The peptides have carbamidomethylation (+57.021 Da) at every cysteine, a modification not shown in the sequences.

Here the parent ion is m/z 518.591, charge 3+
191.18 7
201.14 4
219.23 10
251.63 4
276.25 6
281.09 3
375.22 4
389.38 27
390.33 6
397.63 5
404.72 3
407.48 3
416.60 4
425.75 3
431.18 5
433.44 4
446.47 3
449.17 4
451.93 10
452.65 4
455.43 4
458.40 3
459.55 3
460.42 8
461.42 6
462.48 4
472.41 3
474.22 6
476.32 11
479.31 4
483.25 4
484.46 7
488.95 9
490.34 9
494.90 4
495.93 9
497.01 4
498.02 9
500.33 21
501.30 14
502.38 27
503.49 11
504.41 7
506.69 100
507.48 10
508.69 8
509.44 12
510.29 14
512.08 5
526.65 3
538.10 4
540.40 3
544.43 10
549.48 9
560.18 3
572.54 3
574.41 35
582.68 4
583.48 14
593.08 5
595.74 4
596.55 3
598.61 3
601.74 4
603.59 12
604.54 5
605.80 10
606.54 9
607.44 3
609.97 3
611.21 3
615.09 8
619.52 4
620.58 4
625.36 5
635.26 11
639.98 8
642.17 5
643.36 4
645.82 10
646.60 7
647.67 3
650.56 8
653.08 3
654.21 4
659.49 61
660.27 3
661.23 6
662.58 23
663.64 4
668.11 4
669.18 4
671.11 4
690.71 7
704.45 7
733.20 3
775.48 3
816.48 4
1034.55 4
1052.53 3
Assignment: AFDDWSQTTILTR
Probability correct: 0.99
Calculated mass: 1552.7522 Da | Cleavages seen: 7 of 12 | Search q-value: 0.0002 | Measured neutral mass: 1552.751 Da | Order not shown by the fragments: A1-F2, S6-T8, T12-R13
Matched peaks:
m/z 659.49: y11-H2O++
m/z 574.41: b10-H2O++
m/z 389.38: y3+
m/z 502.38: y4+
m/z 583.48: b10++
m/z 603.59: y5+
m/z 635.26: b5+
m/z 503.49: y4+ iso1
m/z 476.32: b8++
m/z 219.23: b2+
m/z 544.43: y9-H2O++
m/z 639.98: b11++
m/z 460.42: y8++
m/z 191.18: a2+
m/z 276.25: y2+
m/z 390.33: y3+ iso1
m/z 604.54: y5+ iso1
m/z 449.17: b4+
m/z 1052.53: b9+

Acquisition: This sample is of Magallana gigas origin. Experimental condition: material: gill mitochondria; extract: phosphoprotein-enriched mitochondrial proteins. The proteins underwent trypsin digestion. The fragments were produced by CID. Fragments were measured at unit resolution, so match them within 0.5 m/z.